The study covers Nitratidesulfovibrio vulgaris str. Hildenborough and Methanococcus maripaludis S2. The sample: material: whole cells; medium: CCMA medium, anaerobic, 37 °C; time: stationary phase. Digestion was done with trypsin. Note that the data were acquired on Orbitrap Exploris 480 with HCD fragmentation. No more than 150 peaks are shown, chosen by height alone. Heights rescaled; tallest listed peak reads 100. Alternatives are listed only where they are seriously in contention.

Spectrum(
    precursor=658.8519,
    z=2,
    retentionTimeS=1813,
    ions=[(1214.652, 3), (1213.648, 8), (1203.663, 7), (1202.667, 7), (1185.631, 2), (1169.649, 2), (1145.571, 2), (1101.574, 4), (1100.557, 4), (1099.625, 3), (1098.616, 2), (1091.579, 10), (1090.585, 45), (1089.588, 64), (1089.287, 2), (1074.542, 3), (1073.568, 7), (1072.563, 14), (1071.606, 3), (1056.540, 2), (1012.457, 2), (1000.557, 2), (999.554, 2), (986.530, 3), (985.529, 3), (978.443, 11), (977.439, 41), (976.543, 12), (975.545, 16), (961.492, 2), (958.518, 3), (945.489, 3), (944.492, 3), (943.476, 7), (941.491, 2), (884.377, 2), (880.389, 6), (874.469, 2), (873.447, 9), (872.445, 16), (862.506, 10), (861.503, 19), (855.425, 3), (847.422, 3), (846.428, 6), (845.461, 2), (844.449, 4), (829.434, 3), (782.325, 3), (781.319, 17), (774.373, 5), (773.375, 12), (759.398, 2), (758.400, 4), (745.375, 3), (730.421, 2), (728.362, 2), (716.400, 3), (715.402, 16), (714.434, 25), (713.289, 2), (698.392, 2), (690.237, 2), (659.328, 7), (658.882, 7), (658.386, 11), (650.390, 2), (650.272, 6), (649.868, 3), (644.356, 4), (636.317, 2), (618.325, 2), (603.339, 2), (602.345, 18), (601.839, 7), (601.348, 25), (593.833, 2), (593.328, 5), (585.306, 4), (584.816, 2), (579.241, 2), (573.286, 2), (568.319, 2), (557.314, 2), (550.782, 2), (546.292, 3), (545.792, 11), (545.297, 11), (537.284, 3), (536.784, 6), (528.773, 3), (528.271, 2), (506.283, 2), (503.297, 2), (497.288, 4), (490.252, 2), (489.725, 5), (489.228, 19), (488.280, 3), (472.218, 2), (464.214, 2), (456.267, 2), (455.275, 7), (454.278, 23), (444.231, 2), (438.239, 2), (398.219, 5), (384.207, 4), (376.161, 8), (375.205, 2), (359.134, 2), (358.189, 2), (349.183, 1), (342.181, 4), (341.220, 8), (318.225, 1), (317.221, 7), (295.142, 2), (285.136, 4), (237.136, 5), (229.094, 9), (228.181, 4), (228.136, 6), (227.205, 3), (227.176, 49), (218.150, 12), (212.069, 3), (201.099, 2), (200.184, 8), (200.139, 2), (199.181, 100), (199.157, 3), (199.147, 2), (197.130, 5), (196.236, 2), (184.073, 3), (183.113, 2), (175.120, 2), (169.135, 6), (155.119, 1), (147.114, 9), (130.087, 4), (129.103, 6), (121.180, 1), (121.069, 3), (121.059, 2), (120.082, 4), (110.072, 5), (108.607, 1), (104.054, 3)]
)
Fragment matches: 175.120 = y1 +R | 349.183 = y3 +SS | 464.214 = y4 +D | 579.241 = y5 +D | 650.272 = y6 +A | 781.319 = y7 +M | 880.389 = y8 +V | 977.439 = y9 +P | 489.228 = y9++ | 227.176 = b2 +II | 199.181 = a2 | 104.054 = Imm-M | 200.184 = a2 isotope | 228.181 = b2 isotope | 489.725 = y9++ isotope | 782.325 = y7 isotope | 978.443 = y9 isotope
Proposed peptides: {"IILPVMADDSSR": "99%"}
Mods: none
Calculated mass: 1315.6806 Da
Mass error: +6.6 ppm
Explained intensity: 27%
Bonds covered: 9 of 11
Taxon: Nitratidesulfovibrio vulgaris
Measured neutral mass: 1315.689 Da
Order not fixed by the main ion series: none
Probably co-isolated: IINNFLFHVAK/2 at m/z 658.38, with 147.114 = y1 | 218.150 = y2 | 317.221 = y3 | 341.220 = b3 | 454.278 = y4 | 601.348 = y5 | 714.434 = y6 | 861.503 = y7 | 975.545 = y8 | 999.554 = b8 | 1089.588 = y9 | 1098.616 = b9 | 1169.649 = b10